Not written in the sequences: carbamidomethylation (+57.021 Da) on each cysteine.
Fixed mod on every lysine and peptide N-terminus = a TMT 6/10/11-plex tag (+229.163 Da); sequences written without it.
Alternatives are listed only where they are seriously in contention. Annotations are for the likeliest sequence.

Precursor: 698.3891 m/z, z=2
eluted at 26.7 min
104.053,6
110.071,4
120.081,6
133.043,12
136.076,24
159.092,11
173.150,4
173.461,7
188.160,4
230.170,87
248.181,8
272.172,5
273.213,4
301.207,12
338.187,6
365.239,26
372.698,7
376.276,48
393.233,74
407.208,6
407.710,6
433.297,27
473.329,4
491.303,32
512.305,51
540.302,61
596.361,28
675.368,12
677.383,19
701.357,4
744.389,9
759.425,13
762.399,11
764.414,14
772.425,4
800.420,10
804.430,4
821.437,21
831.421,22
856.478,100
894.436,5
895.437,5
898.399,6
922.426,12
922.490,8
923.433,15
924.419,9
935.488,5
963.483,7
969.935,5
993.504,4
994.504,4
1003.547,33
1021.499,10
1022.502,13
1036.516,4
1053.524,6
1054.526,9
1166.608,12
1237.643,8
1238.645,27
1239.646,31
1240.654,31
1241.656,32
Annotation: 376.276 -> y1; 433.297 -> y2; 596.361 -> y3; 759.425 -> y4; 856.478 -> y5; 1003.547 -> y6; 393.233 -> b1; 540.302 -> b2; 800.420 -> b4; 963.483 -> b5; 365.239 -> a1; 512.305 -> a2; 772.425 -> a4; 935.488 -> a5; 120.081 -> imm(F); 136.076 -> imm(Y); 230.170 -> cleaved tag
Likeliest peptide: YFPYYGK [high]
PTMs: only the fixed ones
Theoretical neutral mass: 1394.7640 Da
Mass error: -0.3 ppm
Bonds covered: 6 of 6
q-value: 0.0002
Measured neutral mass: 1394.764 Da
Order not shown by the fragments: none

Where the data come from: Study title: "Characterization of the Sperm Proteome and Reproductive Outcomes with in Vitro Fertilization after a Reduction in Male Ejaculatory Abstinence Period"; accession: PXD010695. The biological material was derived from Homo sapiens. Experimental condition: material: sperm from semen; clinical group: normal. Protease used: trypsin. MS instrument: Orbitrap Fusion | fragmentation: HCD.